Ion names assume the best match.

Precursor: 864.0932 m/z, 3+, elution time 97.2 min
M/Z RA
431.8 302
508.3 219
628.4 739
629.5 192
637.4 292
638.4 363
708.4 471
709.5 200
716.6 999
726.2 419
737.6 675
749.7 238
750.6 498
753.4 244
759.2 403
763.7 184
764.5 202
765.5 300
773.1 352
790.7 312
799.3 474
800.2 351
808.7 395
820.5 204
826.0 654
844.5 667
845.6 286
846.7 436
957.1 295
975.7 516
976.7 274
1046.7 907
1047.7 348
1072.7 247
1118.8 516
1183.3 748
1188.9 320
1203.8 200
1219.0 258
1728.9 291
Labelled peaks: 431.8 y8^2, 628.4 y6, 629.5 y6 iso1, 638.4 b5, 716.6 b13^2, 737.6 b6, 765.5 y7, 773.1 b14^2, 808.7 b15^2, 826.0 y23^3, 844.5 y8-H2O, 845.6 y8-H2O iso1, 975.7 y9, 976.7 y9 iso1, 1046.7 y10, 1047.7 y10 iso1, 1072.7 b9, 1118.8 b21^2, 1183.3 b22^2, 1203.8 b10, 1219.0 b23^2, 1728.9 b16
Putative peptide: DR[Label:13C(6)15N(4)]EQVVSTFMGNGLAIPHGTDEAK[Label:13C(6)15N(2)] (0.99)
Formula: C97[13C]12H174N26[15N]6O38S; Calculated monoisotopic mass: 2589.2612 Da; Precursor mass error: -1.3 ppm; Explained intensity: 64%; Bond coverage: 14 of 23

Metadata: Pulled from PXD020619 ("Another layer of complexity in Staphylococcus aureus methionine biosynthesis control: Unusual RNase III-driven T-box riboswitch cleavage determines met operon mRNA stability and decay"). The sample comes from Staphylococcus aureus subsp. aureus str. Newman. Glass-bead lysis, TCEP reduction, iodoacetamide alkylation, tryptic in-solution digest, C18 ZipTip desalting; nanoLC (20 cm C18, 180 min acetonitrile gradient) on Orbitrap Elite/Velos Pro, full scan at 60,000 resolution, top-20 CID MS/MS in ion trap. The proteins were cleaved with trypsin. These are CID spectra. Fragment tolerance: 0.5 m/z.